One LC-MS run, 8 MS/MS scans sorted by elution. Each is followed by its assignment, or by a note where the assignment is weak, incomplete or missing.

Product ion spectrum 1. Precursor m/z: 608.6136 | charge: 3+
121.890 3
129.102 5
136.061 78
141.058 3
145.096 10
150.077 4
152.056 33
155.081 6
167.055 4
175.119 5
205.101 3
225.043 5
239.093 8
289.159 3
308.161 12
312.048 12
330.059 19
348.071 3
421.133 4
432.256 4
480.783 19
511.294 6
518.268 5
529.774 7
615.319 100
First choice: AT(ph)EGQGSEQKIPGATNR
Estimated confidence: 65%
Runners-up: ATEGQGS(ph)EQKIPGATNR 25%
The peaks do not settle the modification site.
Peak assignments under the best match: b2-H3PO4 (155.081), y1 (175.119), y2 (289.159), y6^2+ (308.161), y5 (518.268), y6 (615.319)

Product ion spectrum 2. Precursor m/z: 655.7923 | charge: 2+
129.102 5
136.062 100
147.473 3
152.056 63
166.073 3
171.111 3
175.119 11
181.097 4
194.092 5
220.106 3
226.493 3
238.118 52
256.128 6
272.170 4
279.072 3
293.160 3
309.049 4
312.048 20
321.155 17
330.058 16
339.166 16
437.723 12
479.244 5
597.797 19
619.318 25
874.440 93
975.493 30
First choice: T(ph)PGTPGTPSYPR
Estimated confidence: 95%
Mods: phosphorylation on T1; Elemental formula: C54H84N15O21P
Peak assignments: y1 (175.119), b2-H3PO4 (181.097), b3-H3PO4 (238.118), internal-PGT (256.128), y2 (272.170), b2 (279.072), b4-H3PO4 (339.166), y8^2+ (437.723), y9-H2O^2+ (479.244), y5 (619.318), y8 (874.440), y9 (975.493)

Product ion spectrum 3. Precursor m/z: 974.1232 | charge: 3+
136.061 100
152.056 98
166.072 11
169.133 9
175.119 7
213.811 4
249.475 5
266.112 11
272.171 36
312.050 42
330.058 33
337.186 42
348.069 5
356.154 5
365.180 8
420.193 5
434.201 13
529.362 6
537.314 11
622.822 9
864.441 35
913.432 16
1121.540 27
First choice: (pyro)-QGPVSQSATQQPVTADKQQGHEPVS(ph)PR
Estimated confidence: 90%
Mods: cyclisation to pyroglutamate on the N-terminus and phosphorylation on S25; Elemental formula: C119H191N38O46P
Peak assignments: y1 (175.119), b3 (266.112), y2 (272.171), a4 (337.186), b4 (365.180), b5-H2O (434.201), y5-H3PO4 (537.314), y11-H3PO4^2+ (622.822), y16-H3PO4^2+ (864.441), y16^2+ (913.432)

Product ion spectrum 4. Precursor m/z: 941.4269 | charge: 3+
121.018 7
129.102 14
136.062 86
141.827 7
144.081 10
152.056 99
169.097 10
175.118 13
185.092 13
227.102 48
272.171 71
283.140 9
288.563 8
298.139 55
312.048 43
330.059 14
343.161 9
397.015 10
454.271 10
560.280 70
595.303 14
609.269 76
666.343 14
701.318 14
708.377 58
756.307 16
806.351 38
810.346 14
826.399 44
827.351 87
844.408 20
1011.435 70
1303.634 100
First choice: APSQDQEAPSPEALPSPGQEPAAGAS(ph)PR
Estimated confidence: 90%
Mods: phosphorylation on S26; Elemental formula: C115H181N34O47P
Peak assignments: b2 (169.097), y1 (175.118), internal-PS (185.092), internal-PE (227.102), y2 (272.171), internal-PGQ (283.140), internal-EAP (298.139), y12-H3PO4^2+ (560.280), internal-PSPEAL (595.303), y12^2+ (609.269), y14^2+ (701.318), y8-H3PO4 (708.377), b7 (756.307), y8 (806.351), b8 (827.351), b10 (1011.435), y14-H3PO4 (1303.634)

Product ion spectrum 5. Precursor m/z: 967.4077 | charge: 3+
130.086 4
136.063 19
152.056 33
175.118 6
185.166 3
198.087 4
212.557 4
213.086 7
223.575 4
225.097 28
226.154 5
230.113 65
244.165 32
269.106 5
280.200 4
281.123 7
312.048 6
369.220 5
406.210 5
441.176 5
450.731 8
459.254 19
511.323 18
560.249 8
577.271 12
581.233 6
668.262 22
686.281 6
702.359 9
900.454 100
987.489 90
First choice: SHSESAS(ph)PSALSSS(ph)PNNLSPTGWSQPK
Estimated confidence: 15%
Runners-up: SHSESASPS(ph)ALSSS(ph)PNNLSPTGWSQPK 15%; SHSESASPSALS(ph)SS(ph)PNNLSPTGWSQPK 10%; SHSESASPSALSS(ph)S(ph)PNNLSPTGWSQPK 10%
The peaks do not settle the modification site.
Peak assignments under the best match: y1-NH3 (130.086), b2 (225.097), y2-H2O (226.154), y2 (244.165), b4 (441.176), y8^2+ (450.731), y4 (459.254), b6-H2O (581.233), b7-H3PO4 (668.262), y6 (702.359), y8 (900.454), y9 (987.489)

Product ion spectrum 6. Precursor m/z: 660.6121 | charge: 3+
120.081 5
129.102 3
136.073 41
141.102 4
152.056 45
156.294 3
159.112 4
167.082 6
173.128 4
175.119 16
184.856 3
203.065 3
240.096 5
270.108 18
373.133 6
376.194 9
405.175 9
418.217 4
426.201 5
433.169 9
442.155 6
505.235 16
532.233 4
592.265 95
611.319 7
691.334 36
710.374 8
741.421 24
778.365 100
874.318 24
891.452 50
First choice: DSSTS(ph)PGDYVLSVSENSR
Estimated confidence: 50%
Runners-up: DSS(ph)TSPGDYVLSVSENSR 15%; DSST(ph)SPGDYVLSVSENSR 15%; DSSTSPGDY(ph)VLSVSENSR 5%
The peaks do not settle the modification site.
Peak assignments under the best match: imm Y (136.073), y1 (175.119), b2 (203.065), internal-PGD (270.108), b4-H2O (373.133), y3 (376.194), internal-PGDY (433.169), y4 (505.235), y5 (592.265), y6 (691.334), y7 (778.365), y8 (891.452)

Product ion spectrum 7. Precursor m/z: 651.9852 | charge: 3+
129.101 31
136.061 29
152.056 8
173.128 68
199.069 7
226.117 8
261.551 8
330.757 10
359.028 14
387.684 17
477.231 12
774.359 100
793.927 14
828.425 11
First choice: SLS(ph)ELESLKLPAESNEK
Estimated confidence: 50%
Runners-up: SLSELES(ph)LKLPAESNEK 25%; S(ph)LSELESLKLPAESNEK 15%
The peaks do not settle the modification site.
Peak assignments under the best match: y1-H2O (129.101), a2 (173.128), y7^2+ (387.684), y4 (477.231), y7 (774.359), y14^2+ (793.927), y15-H3PO4^2+ (828.425)

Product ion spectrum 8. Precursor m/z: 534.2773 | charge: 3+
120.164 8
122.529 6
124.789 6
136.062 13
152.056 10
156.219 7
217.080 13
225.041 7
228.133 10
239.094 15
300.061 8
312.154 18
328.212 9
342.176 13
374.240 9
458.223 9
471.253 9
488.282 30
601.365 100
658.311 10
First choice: DTLQEANDILNNLK
Estimated confidence: 90%
Mods: none; Elemental formula: C67H113N19O26
Peak assignments: b2 (217.080), internal-LN (228.133), b3-H2O (312.154), internal-LNN (342.176), y3 (374.240), b4 (458.223), y4-NH3 (471.253), y4 (488.282), y5 (601.365), b6 (658.311)

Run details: Organism(s): Homo sapiens. Recorded for this sample: material: cancer cell line. Enzyme: trypsin. Tandem mass spectra were obtained on Q Exactive Plus.